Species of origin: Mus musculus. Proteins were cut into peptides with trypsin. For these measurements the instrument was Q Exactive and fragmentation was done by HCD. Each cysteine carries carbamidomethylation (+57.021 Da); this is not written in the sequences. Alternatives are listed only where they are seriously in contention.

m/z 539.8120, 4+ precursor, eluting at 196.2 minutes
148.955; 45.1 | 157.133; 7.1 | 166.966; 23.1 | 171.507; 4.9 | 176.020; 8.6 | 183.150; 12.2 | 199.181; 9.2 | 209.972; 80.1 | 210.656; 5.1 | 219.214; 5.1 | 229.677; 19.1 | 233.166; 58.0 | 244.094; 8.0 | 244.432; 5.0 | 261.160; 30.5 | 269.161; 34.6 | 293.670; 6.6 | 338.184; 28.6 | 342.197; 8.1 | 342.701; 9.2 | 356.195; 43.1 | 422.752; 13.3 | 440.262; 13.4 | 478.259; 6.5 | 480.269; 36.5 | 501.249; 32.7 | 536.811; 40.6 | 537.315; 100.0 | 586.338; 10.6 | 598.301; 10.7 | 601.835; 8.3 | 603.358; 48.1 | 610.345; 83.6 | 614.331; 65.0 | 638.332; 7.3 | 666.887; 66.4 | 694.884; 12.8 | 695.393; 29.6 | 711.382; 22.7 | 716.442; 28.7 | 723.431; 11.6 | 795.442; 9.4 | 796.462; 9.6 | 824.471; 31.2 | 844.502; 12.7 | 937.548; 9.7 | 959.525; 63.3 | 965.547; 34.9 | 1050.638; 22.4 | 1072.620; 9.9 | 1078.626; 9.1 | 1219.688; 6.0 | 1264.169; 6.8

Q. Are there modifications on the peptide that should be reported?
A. None.

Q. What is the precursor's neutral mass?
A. Using (m/z − 1.00728) × 4, the mass is 2155.219 Da.

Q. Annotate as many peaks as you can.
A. 233.166 [LF-CO internal], 244.094 [DQ internal], 261.160 [LF internal], 293.670 [y5-NH3++], 338.184 [b3], 356.195 [b6++], 422.752 [y7++], 480.269 [y8++], 501.249 [b4], 536.811 [y9++], 586.338 [y5-NH3], 601.835 [y10-NH3++], 603.358 [y5], 610.345 [y10++], 614.331 [b5], 666.887 [y11++], 711.382 [b6], 716.442 [y6], 723.431 [y12++], 824.471 [b7], 844.502 [y7], 937.548 [b8], 959.525 [y8], 1072.620 [y9], 1219.688 [y10]

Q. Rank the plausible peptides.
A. TVHYLPILFIDQLSNRVK - almost certain

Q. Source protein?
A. Lipid scramblase CLPTM1L (Clptm1l, Q8BXA5), residues 207 to 224.

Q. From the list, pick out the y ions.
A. y5, y6, y7, y8, y9, y10, y11 and y12.

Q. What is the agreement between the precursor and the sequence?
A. Computed m/z 539.8111, giving +1.6 ppm error.